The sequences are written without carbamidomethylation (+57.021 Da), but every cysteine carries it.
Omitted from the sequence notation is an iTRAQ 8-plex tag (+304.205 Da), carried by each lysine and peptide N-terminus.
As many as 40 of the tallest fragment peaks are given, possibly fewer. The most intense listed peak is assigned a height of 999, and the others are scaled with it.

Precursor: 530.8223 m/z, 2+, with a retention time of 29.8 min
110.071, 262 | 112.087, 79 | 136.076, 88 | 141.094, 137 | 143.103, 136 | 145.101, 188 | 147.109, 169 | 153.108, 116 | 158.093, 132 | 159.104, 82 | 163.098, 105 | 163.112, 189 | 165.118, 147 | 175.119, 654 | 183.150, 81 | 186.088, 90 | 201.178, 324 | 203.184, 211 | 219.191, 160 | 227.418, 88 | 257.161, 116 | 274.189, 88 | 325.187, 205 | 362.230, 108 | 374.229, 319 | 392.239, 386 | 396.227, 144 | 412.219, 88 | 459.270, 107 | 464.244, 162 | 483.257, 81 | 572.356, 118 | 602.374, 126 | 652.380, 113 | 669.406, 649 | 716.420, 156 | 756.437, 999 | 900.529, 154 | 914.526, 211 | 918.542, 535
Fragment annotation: 112.09 is imm. R-17; 158.09 is y1-17; 175.12 is y1; 257.16 is y2-17; 274.19 is y2; 325.19 is internal-PLN; 392.24 is b1; 396.23 is internal-PLNA; 459.27 is y4; 572.36 is y5; 602.37 is b3; 652.38 is y6-17; 669.41 is y6; 716.42 is b4
Candidate sequences:
1. SPLNAVR (very strong, 99%)
Mods: only the fixed ones
Calculated monoisotopic mass: 1059.6343 Da
Precursor error: -4.1 ppm
Bonds covered: 6 of 6
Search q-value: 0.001
Precursor neutral mass: 1059.630 Da
Order not fixed by the main ion series: none

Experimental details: Sample: Capra hircus. Conditions of this sample: strain: Anhui white goat; material: ovary; itraq mix: prepubertal and pubertal ovaries. Protease: trypsin. Acquisition instrument: Q Exactive HF.